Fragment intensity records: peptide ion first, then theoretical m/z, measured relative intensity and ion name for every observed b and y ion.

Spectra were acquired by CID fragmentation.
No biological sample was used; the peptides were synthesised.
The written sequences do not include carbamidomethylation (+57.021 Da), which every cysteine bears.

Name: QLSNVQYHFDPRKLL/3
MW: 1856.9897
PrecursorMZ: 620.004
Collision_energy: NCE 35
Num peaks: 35
187.144 1 y3(2+)
242.150 3 b2
245.186 1 y2
265.195 1 y4(2+)
313.721 100 y5(2+)
329.182 1 b3
371.235 1 y6(2+)
373.281 1 y3
443.225 1 b4
444.769 5 y7(2+)
513.298 20 y8(2+)
529.382 2 y4
542.293 1 b5
559.275 2 b9(2+)
594.830 20 y9(2+)
616.788 1 b10(2+)
626.435 77 y5
658.859 36 y10(2+)
665.315 1 b11(2+)
670.352 1 b6
708.393 20 y11(2+)
741.462 3 y6
743.365 1 b12(2+)
765.415 12 y12(2+)
807.413 1 b13(2+)
808.931 82 y13(2+)
833.415 1 b7
863.955 2 b14(2+)
865.473 4 y14(2+)
888.530 5 y7
970.474 1 b8
1025.589 1 y8
1117.542 1 b9
1188.652 1 y9
1232.569 1 b10

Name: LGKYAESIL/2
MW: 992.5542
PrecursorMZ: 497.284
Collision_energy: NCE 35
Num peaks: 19
171.113 2 b2
231.639 1 b4(2+)
245.186 10 y2
267.158 1 b5(2+)
299.208 31 b3
332.218 12 y3
375.195 7 b7(2+)
412.232 3 y7(2+)
431.737 76 b8(2+)
461.261 17 y4
462.271 8 b4
532.298 2 y5
533.308 23 b5
662.351 47 b6
695.361 6 y6
749.383 49 b7
823.456 8 y7
862.467 100 b8
880.477 10 y8

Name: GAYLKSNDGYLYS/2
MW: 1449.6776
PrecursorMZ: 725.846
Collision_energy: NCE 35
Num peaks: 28
269.113 25 y2
292.129 8 b3
382.197 8 y3
405.213 15 b4
425.209 1 b8(2+)
533.308 13 b5
535.251 6 b10(2+)
545.261 3 y4
580.285 1 y10(2+)
591.793 34 b11(2+)
602.282 8 y5
620.340 14 b6
661.817 20 y11(2+)
673.325 100 b12(2+)
697.335 38 y12(2+)
717.309 15 y6
734.383 3 b7
831.352 2 y7
849.410 11 b8
906.432 5 b9
918.384 19 y8
1046.479 15 y9
1069.495 46 b10
1159.563 6 y10
1182.579 98 b11
1322.626 1 y11
1345.642 1 b12
1393.663 1 y12

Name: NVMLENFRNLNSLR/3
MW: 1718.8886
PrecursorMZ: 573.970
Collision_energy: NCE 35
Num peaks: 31
175.119 1 y1
188.121 1 y3(2+)
214.119 6 b2
245.143 1 y4(2+)
288.203 1 y2
301.685 1 y5(2+)
345.159 3 b3
358.706 1 y6(2+)
375.235 1 y3
436.757 1 y7(2+)
458.243 1 b4
489.278 2 y4
510.291 1 y8(2+)
567.312 2 y9(2+)
587.286 1 b5
602.362 1 y5
616.316 1 b10(2+)
631.834 8 y10(2+)
673.338 1 b11(2+)
688.376 17 y11(2+)
701.329 1 b6
716.405 1 y6
753.896 100 y12(2+)
773.396 1 b13(2+)
803.430 1 y13(2+)
848.397 1 b7
872.506 1 y7
1004.498 1 b8
1019.574 1 y8
1118.541 1 b9
1231.625 1 b10